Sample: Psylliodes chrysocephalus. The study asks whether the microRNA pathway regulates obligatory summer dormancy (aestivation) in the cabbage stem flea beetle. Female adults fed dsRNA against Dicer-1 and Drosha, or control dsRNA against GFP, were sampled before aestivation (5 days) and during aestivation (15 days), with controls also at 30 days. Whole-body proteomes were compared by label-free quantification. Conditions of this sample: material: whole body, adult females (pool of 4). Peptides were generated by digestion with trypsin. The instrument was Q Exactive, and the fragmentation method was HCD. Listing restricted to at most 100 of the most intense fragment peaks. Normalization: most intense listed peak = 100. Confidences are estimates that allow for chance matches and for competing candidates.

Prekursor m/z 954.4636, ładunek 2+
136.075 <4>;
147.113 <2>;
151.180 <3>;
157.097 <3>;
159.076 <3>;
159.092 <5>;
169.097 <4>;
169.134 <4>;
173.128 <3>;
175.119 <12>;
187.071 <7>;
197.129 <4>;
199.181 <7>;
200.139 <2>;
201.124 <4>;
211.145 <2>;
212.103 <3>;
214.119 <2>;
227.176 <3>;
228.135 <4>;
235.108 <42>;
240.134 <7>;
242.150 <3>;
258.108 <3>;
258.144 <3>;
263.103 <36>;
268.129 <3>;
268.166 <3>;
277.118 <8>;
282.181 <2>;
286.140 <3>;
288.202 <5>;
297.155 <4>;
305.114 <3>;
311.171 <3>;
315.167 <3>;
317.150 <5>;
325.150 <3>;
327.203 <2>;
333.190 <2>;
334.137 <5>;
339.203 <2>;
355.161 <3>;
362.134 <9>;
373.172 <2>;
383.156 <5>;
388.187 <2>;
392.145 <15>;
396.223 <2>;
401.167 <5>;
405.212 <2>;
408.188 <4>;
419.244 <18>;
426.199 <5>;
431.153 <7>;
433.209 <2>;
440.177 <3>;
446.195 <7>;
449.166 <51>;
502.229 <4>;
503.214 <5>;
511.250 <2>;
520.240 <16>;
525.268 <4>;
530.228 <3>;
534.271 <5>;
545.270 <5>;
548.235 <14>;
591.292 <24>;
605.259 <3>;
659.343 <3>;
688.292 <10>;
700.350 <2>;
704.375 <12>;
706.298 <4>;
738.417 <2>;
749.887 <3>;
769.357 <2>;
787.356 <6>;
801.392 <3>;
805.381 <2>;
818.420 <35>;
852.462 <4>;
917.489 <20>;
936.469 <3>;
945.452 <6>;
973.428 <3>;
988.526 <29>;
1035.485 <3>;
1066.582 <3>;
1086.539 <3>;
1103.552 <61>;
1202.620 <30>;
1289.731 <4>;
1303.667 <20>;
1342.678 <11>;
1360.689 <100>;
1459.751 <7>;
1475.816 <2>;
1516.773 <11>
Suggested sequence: DFEGVGTVDAVNLGDMLR
Conf.: secure
PTMs: none | Chemical formula: C81H130N22O29S | Monoisotopic mass: 1906.9095 Da | Intensity explained: 79% | Cleavages seen: 16 of 17 | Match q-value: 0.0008 | Organism: Psylliodes chrysocephalus | Measured neutral mass: 1906.913 Da | Residues the ladder does not order: D1-F2
Explained peaks:
157.097  int GV
159.076  int GT
173.128  int TV-CO
175.119  y1
187.071  int EG
200.139  int NL-CO
201.124  int TV
214.119  int VN
228.135  int NL
235.108  a2
240.134  int VGT-H2O
258.144  int VGT
263.103  b2
268.129  int EGV-H2O
277.118  int FE
286.140  int EGV
288.202  y2
315.167  int GVGT
327.203  int VNL
373.172  int GTVD
392.145  b3
419.244  y3
431.153  b4-H2O
433.209  int FEGV
449.166  b4
520.240  a5
530.228  b5-H2O
534.271  y4
548.235  b5
591.292  y5
605.259  b6
688.292  b7-H2O
704.375  y6
706.298  b7
749.887  y15-H2O²⁺
787.356  b8-H2O
801.392  y7-NH3
818.420  y7
917.489  y8
945.452  prec-H2O²⁺
973.428  b10-H2O
988.526  y9
1103.552  y10
1202.620  y11
1303.667  y12
1342.678  y13-H2O
1360.689  y13
1459.751  y14
1516.773  y15